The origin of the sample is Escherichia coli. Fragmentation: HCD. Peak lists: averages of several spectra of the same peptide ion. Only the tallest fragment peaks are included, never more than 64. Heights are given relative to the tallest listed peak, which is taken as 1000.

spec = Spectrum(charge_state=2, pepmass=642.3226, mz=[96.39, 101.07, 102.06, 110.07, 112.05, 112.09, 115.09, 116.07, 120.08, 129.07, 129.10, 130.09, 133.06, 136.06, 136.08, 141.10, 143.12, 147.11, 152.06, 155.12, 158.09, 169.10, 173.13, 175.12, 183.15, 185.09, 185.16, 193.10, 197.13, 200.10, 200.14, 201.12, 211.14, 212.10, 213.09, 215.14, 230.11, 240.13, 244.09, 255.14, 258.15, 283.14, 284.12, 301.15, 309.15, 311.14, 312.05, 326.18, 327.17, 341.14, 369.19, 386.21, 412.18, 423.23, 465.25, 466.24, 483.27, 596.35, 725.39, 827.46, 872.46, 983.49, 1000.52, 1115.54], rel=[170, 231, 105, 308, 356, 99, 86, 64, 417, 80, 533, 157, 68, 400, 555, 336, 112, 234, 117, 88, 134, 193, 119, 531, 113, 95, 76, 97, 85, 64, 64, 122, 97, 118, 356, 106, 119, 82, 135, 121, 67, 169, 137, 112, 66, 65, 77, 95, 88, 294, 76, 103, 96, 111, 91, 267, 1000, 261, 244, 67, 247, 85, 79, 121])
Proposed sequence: APDQFEIPPNR
Probability: 99%
Modified residues: none
Elemental formula: C57H86N16O18
Cleavages seen: 8 of 10
Order not shown by the fragments: A1-P2, P9-N10
Peak labels: 175.12 is y1, 386.21 is y3, 483.27 is y4, 596.35 is y5, 725.39 is y6, 872.46 is y7, 1000.52 is y8, 1115.54 is y9, 169.10 is b2, 284.12 is b3, 412.18 is b4, 158.09 is y1-NH3, 369.19 is y3-NH3, 465.25 is y4-H2O, 466.24 is y4-NH3, 983.49 is y8-NH3, 141.10 is a2, 309.15 is internal-PPN, 341.14 is internal-PDQ, 101.07 is imm(Q), 102.06 is imm(E), 112.09 is imm(R-NH3), 120.08 is imm(F)